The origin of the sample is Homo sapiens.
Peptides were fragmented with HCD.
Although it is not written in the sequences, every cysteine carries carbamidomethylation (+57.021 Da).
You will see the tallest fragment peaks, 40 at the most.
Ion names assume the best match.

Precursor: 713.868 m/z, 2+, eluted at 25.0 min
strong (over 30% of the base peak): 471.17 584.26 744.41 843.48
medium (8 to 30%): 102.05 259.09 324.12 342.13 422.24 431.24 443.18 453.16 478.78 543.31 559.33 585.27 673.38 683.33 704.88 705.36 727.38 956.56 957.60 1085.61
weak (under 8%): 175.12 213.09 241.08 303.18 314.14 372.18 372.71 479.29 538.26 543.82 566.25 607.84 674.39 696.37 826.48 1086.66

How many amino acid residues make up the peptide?
A total of 12 residues.

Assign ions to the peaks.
{"175.12": "y1", "303.18": "y2", "431.24": "y3", "559.33": "y4", "673.38": "y5", "744.41": "y6", "372.71": "y6++", "843.48": "y7", "422.24": "y7++", "956.56": "y8", "478.78": "y8++", "1085.61": "y9", "543.31": "y9++", "213.09": "b2", "342.13": "b3", "471.17": "b4", "584.26": "b5", "683.33": "b6", "727.38": "y6-NH3", "324.12": "b3-H2O", "453.16": "b4-H2O", "314.14": "a3", "443.18": "a4", "705.36": "parent-NH3++", "241.08": "internal EE-H2O", "259.09": "internal EE", "372.18": "internal EEL", "102.05": "imm(E)"}

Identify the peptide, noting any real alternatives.
(-17.03)-QTEELVANKQQR (confidence 0.99)